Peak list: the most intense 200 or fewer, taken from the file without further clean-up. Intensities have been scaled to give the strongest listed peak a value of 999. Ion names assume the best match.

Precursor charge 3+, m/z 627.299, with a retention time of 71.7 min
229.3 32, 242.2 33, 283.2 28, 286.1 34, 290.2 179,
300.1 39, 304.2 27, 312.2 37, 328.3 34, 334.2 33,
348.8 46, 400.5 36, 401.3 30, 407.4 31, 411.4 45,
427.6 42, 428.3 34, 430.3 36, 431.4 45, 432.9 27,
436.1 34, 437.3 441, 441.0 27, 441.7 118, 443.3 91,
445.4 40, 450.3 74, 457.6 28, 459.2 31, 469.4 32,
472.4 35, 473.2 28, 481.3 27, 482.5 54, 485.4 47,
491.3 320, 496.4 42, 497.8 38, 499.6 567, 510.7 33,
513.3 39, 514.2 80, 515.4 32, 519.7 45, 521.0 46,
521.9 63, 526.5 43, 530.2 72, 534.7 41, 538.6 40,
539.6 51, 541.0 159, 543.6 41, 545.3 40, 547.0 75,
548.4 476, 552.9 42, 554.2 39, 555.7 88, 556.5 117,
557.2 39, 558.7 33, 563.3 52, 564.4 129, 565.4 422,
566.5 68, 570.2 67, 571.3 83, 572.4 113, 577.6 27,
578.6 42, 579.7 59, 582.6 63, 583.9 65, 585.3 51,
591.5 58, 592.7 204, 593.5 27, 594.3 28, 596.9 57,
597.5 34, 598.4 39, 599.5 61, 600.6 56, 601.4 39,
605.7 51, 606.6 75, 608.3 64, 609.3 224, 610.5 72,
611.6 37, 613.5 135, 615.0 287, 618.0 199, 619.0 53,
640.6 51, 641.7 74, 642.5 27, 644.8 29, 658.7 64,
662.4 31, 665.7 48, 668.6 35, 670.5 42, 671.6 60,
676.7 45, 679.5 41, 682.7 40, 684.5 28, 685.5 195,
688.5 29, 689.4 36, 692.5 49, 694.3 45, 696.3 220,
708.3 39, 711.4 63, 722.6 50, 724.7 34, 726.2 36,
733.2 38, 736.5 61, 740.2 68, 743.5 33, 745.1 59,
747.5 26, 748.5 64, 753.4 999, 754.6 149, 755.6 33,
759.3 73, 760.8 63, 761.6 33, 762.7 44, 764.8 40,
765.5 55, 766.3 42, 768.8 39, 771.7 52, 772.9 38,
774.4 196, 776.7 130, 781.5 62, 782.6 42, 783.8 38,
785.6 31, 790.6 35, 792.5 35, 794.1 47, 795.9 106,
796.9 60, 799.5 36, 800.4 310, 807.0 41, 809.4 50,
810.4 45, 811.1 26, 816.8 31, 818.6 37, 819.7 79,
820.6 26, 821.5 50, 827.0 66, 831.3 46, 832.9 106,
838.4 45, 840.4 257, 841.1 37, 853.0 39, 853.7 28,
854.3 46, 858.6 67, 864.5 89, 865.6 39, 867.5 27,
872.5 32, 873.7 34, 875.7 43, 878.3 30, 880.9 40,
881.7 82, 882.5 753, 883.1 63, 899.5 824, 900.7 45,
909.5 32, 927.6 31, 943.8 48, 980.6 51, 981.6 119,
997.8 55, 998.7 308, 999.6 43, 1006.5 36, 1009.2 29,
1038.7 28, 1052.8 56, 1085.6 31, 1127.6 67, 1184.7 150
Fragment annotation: y(2) 290.2, y(3) 437.3, y(4) 565.4, y(5) 696.3, y(6) 753.4, y(7) 882.5, y(8)^2+ 491.3, y(9)^2+ 541.0, y(13)^2+ 776.7, y(14)^2+ 840.4, b(4) 443.3, b(5) 572.4, b(6) 685.5, b(7) 800.4, b(8) 899.5, b(9) 998.7, b(9)^2+ 499.6, b(10) 1127.6, b(10)^2+ 564.4, b(11) 1184.7, b(14)^2+ 795.9, y(7)-H2O 864.5, y(8) or b(9)-NH3 981.6, y(4) isotope 566.5, y(7)-H2O isotope 865.6, b(8) isotope 900.7, b(9) isotope 999.6
Best hit: SLQNELDVVEGMQFDR
Est. probability: 99%
Modifications: none; Elemental formula: C79H126N22O29S; Theoretical neutral mass: 1878.8782 Da; Backbone bonds with an ion: 13 of 15; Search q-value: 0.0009; Neutral mass: 1878.875 Da; Stretches of unproven order: S1-L2, D15-R16

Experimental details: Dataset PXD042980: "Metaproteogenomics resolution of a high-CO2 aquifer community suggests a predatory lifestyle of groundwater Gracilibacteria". Recorded for this sample: organism: groundwater microbial community; material: filtered groundwater biomass; setting: high-CO2 cold-water geyser groundwater; extract: SDS protein extract, in-gel tryptic digest. Proteins were digested with trypsin. The instrument was LTQ Orbitrap Elite, and the fragmentation method was CID. Fragments were measured at unit resolution, so match them within 0.5 m/z.